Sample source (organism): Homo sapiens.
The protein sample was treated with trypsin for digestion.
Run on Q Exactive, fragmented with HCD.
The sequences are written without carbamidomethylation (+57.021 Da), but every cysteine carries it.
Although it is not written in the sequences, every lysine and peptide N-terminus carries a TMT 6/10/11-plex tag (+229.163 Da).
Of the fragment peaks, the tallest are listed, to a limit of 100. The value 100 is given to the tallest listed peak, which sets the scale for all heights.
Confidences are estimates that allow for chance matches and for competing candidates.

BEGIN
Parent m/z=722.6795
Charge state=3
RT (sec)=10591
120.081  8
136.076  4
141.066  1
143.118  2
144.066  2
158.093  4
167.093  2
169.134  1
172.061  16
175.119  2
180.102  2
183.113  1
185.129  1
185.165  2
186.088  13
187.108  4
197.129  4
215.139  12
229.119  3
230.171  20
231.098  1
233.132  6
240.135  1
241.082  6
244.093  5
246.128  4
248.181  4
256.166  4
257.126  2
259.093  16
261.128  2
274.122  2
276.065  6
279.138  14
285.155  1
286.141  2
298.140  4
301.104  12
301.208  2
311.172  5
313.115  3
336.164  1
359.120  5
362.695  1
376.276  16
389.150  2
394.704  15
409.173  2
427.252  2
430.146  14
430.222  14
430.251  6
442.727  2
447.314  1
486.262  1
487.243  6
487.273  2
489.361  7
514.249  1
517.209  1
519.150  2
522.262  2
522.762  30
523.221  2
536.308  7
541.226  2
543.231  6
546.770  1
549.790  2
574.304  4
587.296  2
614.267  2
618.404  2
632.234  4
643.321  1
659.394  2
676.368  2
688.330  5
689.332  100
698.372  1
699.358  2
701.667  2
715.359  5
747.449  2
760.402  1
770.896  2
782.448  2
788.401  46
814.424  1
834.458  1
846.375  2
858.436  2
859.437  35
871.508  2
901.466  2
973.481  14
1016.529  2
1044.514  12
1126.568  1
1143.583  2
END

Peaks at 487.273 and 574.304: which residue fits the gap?
Observed 87.031, residue mass 87.032, matched to serine (S).

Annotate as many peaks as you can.
215.14: y2-CH4SO, 230.17: whole tag, 244.09: int(DGA), 257.13: int(ANA), 261.13: y2-H2O, 279.14: y2, 285.16: int(VAN), 286.14: int(DVA), 301.21: b1, 359.12: int(DGAD), 389.15: int(DCI), 430.25: b2, 487.27: b3, 574.30: b4, 689.33: b5, 760.40: a6, 788.40: b6, 859.44: b7, 973.48: b8, 1016.53: a9, 1044.51: b9, 1126.57: b10-NH3, 1143.58: b10

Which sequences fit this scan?
AEGSDVANAVLDGADCIM(+15.99)L - almost certain

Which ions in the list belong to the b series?
b1, b2, b3, b4, b5, b6, b7, b8, b9 and b10.

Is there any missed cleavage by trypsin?
Missed cleavages: none.